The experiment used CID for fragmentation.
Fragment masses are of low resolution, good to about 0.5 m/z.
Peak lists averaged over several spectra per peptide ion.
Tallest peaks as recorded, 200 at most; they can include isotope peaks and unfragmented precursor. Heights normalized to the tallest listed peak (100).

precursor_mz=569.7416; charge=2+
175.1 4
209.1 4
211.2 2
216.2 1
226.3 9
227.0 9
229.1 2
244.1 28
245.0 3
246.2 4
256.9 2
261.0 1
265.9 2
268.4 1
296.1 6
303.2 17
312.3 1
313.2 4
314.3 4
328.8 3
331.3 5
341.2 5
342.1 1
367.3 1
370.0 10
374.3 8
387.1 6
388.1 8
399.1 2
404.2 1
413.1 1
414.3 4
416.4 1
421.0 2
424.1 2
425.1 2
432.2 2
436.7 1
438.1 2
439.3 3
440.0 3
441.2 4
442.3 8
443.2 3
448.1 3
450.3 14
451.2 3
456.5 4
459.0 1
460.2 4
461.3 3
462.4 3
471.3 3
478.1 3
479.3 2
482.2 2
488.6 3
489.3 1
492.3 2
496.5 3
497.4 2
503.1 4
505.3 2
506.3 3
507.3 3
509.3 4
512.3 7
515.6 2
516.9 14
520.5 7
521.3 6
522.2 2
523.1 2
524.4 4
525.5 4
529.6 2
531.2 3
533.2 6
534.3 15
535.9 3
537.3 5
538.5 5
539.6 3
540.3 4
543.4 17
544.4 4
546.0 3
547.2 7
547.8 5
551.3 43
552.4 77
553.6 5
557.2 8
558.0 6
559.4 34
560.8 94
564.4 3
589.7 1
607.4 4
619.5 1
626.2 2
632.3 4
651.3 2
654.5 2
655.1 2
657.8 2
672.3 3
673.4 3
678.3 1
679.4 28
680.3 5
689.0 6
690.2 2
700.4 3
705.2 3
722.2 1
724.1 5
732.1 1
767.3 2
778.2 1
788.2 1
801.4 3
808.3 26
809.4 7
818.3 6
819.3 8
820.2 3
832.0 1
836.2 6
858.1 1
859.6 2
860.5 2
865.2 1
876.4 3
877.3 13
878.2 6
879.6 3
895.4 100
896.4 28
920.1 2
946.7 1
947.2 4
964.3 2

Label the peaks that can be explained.
y1 175.1
b2-NH3 227.0
b2 244.1
y2 246.2
y3 303.2
b3-H2O 313.2
y4 450.3
y4 isotope 451.2
b4 460.2
b5-H2O 557.2
precursor-H2O++ 560.8
y5 564.4
y6 679.4
y6 isotope 680.3
y7 808.3
y7 isotope 809.4
b7-H2O 818.3
b7-NH3 819.3
b7-NH3 isotope 820.2
y8-H2O 877.3
y8-H2O isotope 878.2
y8 895.4
y8 isotope 896.4
b9 964.3

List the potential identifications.
DQSEDNFGAR
Confidence in the match: confident, 99%

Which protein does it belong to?
Actin-like protein arp5 (arp5, Q9Y7X8), residues 501 to 510.